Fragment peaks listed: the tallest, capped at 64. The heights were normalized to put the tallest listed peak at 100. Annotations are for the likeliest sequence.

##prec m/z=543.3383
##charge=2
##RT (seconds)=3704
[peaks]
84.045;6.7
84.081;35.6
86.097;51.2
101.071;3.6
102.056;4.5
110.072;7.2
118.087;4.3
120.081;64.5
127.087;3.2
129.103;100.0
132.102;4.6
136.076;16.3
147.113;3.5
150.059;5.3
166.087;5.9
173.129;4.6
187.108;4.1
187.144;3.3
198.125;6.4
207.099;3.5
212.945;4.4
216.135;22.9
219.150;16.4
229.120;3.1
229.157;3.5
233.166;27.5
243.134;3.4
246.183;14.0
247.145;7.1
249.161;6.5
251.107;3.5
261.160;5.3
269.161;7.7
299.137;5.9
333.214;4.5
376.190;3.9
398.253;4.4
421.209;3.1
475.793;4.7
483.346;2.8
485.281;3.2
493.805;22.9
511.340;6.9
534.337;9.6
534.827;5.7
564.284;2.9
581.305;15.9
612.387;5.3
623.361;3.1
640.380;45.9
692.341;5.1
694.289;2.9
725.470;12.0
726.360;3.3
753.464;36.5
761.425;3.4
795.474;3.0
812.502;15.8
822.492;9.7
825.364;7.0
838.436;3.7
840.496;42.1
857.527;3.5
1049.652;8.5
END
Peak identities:
* 84.045 = imm E-H2O
* 84.081 = imm K-NH3
* 86.097 = imm L/I
* 101.071 = imm Q
* 102.056 = imm E
* 118.087 = y1
* 229.157 = y2-NH3
* 246.183 = y2
* 333.214 = y3
* 398.253 = b3
* 475.793 = b8-H2O^2
* 483.346 = a4
* 511.340 = b4
* 534.337 = precursor-H2O^2
* 534.827 = precursor-NH3^2
* 612.387 = a5
* 640.380 = b5
* 725.470 = a6
* 753.464 = b6
* 812.502 = a7
* 822.492 = b7-H2O
* 840.496 = b7
Sequences that fit:
* RLQLELSKV	0.99
Precursor mass error: +1.5 ppm | Share of listed intensity explained: 43% | From protein: Prelamin-A/C (LMNA, P02545) | Location: 101-109 | Species: Homo sapiens | Residues whose order the peaks leave open: R1-Q3

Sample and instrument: Organism: Homo sapiens. Digestion: none; peptides measured without protease treatment. The data come from orbitrap.